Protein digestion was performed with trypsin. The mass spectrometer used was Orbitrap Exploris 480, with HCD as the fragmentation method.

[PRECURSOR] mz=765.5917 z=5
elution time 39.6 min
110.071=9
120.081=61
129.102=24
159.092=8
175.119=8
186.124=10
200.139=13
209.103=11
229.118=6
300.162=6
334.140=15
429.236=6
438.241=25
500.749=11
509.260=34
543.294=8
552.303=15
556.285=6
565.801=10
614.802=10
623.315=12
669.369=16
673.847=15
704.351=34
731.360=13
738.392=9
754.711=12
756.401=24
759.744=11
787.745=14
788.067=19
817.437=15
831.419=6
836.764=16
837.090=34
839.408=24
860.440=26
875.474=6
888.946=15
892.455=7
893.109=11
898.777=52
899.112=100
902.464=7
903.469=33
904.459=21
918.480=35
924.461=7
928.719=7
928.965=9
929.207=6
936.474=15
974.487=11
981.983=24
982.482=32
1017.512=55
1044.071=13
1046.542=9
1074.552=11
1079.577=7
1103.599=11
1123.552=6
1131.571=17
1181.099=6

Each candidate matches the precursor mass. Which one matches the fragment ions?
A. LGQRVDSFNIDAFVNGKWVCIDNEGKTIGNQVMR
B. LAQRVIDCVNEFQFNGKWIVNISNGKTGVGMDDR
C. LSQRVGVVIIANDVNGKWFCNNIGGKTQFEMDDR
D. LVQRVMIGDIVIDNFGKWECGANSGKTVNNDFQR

A, that is, LGQRVDSFNIDAFVNGKWVCIDNEGKTIGNQVMR.

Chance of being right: 90%
Matched peaks:
  120.081 imm F
  159.092 imm W
  175.119 y1
  186.124 internal GK
  229.118 internal ID
  334.140 internal DAF
  438.241 b4-NH3
  500.749 b9-NH3++
  509.260 b9++
  543.294 y10-H2O++
  552.303 y10++
  565.801 b10++
  614.802 b11-NH3++
  623.315 b11++
  669.369 b6
  673.847 y12++
  704.351 y6
  731.360 y13++
  738.392 b7-H2O
  754.711 y20+++
  756.401 b7
  817.437 y7
  836.764 y22+++
  839.408 y15++
  860.440 y23+++
  875.474 a8
  888.946 y16++
  898.777 y24+++
  899.112 y24+++ iso1
  903.469 b8
  918.480 y8
  936.474 y25+++
  974.487 y26+++
  981.983 y17++
  982.482 y17++ iso1
  1017.512 b9
  1103.599 y10
  1131.571 y20++
  1181.099 y21++